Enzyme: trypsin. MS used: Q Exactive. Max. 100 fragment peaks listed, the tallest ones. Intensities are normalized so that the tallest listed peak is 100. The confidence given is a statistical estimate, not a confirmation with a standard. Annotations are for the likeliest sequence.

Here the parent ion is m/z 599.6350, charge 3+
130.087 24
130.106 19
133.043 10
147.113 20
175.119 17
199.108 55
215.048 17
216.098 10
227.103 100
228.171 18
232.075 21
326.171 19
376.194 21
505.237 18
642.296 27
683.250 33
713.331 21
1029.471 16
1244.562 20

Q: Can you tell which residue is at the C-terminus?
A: Arginine (R).

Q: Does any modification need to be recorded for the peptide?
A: Modifications to report: none.

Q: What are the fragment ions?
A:
175.119 → y1 +R
376.194 → y3 +SN
505.237 → y4 +E
642.296 → y5 +H
713.331 → y6 +A
1029.471 → y9 +STQ
1244.562 → y11 +SQ
228.171 → b2 +VK
326.171 → internal PEV

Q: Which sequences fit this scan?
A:
#1 VKPEVSQSTQAHESNR: secure, 99%

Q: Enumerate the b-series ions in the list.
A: b2.

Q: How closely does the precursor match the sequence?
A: Compared with the calculated m/z (599.6344), the error amounts to +1.0 ppm.